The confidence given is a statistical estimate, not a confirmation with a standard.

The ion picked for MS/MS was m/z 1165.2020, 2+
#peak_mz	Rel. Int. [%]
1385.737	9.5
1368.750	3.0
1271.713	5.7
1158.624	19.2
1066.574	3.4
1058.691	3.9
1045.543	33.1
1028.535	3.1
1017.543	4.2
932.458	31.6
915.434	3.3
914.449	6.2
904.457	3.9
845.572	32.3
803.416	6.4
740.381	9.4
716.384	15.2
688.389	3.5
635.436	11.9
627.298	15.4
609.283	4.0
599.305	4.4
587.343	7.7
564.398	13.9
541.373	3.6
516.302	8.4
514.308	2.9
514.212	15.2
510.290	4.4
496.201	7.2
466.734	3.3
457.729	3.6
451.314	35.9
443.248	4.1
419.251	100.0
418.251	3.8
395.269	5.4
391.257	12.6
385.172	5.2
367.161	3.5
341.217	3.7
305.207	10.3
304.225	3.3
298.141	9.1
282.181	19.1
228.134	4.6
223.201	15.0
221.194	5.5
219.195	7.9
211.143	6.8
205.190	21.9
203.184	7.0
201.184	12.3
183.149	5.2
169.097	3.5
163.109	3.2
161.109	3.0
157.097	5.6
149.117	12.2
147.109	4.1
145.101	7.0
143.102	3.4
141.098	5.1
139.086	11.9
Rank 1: [iTRAQ8plex]-NPAESEIIINVPLAIK[iTRAQ8plex] [99%]
PTMs: an iTRAQ 8-plex tag on the N-terminus and an iTRAQ 8-plex tag on K16
Chemical formula: C92[13C]14H181N25[15N]2O30
Error: +0.7 ppm
Cleavages seen: 14 of 15
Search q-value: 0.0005
Order not fixed by the main ion series: P12-L13
Peak labels:
169.097: int(PA)
183.149: int(PL-CO)
211.143: int(PL)
228.134: int(IN)
282.181: int(PLA)
341.217: int(IIN)
385.172: int(PAES)
391.257: a1
419.251: b1
443.248: int(SEII)
451.314: y1
514.212: int(PAESE)
516.302: b2
564.398: y2
587.343: b3
627.298: int(PAESEI)
635.436: y3
688.389: a4
716.384: b4
803.416: b5
845.572: y5
904.457: a6
914.449: b6-H2O
915.434: b6-NH3
932.458: b6
1017.543: a7
1045.543: b7
1058.691: y7
1158.624: b8
1271.713: b9
1385.737: b10

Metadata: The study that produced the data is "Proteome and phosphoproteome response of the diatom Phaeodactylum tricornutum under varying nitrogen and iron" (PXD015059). Species sampled: Phaeodactylum tricornutum. The sample: material: cells. Digestion protease: trypsin. Instrument of acquisition: LTQ Orbitrap Velos.